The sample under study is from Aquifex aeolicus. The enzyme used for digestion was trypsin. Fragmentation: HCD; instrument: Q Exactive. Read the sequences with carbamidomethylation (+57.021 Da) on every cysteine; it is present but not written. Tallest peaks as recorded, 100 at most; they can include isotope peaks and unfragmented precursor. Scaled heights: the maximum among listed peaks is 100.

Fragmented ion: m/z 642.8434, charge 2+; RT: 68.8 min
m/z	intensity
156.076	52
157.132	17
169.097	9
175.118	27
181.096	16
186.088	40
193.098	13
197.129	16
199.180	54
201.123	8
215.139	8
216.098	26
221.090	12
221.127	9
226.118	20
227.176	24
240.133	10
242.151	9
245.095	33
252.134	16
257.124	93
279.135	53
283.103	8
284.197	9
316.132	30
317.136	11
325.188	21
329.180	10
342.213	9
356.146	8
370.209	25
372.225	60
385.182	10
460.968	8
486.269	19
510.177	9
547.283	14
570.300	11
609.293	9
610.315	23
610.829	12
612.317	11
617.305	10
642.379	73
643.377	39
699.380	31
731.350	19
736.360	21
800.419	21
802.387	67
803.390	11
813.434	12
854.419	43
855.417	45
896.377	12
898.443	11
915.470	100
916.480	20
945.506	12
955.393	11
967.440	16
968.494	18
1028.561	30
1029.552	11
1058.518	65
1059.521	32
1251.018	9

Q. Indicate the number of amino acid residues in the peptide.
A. Peptide length = 12 residues.

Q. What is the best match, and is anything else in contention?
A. AGQILANMNPQK
How sure: 90%

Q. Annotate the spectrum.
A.
372.225,y3
486.269,y4
617.305,y5
731.350,y6
802.387,y7
915.470,y8
1028.561,y9
257.124,b3
370.209,b4
898.443,y8-17
570.300,y10-17^2
342.213,a4
803.390,y7 iso1
916.480,y8 iso1

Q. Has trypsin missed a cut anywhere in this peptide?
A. Missed cleavages: none.

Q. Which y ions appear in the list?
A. y3, y4, y5, y6, y7, y8 and y9.

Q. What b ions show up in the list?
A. b3 and b4.

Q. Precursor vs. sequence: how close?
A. theoretical_mz=642.8401; error=+5.2 ppm.